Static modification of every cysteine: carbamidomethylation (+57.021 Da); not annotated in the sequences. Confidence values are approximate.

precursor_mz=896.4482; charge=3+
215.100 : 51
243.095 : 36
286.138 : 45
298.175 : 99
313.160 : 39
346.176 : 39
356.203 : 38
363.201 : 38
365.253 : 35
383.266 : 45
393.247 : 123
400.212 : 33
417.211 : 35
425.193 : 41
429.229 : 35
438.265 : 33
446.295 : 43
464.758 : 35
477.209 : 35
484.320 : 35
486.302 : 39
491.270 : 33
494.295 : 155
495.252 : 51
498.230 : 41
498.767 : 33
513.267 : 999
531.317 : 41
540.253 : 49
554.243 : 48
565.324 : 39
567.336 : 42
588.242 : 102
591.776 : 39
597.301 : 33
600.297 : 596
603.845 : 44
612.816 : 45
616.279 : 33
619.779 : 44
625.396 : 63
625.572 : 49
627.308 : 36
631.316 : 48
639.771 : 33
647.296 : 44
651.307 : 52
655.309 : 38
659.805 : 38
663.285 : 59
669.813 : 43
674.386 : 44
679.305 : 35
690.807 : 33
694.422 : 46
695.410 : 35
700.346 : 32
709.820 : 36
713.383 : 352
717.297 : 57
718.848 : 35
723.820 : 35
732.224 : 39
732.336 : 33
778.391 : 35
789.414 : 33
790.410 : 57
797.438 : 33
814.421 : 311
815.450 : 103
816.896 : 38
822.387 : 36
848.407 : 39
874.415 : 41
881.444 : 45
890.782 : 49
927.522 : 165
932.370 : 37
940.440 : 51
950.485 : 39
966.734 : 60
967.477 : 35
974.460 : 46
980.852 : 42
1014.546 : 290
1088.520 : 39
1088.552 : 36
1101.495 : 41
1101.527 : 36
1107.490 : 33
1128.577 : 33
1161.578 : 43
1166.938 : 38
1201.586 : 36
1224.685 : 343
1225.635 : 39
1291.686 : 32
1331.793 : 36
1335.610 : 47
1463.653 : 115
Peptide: VDAVETWHYYAGAPISLTLSPPDGK
P(correct): 0.90
PTMs: none
Molecular formula: C124H183N29O38
Theoretical neutral mass: 2686.3279 Da
Bond coverage: 11 of 24
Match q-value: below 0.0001
Residues whose order the peaks leave open: V1-D2, V4-Y9, Y10-A11, G12-A13, P14-I15, P21-K25
Fragment assignments: b2 = 215.10 | b3 = 286.14 | int. PIS = 298.18 | int. TWH = 425.19 | y5-H2O = 495.25 | y10-H2O++ = 498.77 | y5 = 513.27 | y6 = 600.30 | y12-H2O++ = 603.85 | y7 = 713.38 | b13++ = 732.34 | y8 = 814.42 | prec-NH3+++ = 890.78 | y9 = 927.52 | y10 = 1014.55 | b9 = 1101.50 | y22++ = 1201.59 | y12 = 1224.69 | b11 = 1335.61 | b13 = 1463.65

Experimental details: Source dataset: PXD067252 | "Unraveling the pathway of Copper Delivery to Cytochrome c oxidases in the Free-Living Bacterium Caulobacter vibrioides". The sample originates from Caulobacter vibrioides NA1000. Sample details: strain: NA1000; material: whole cells. Digestion was done with trypsin. Spectra from timsTOF Pro.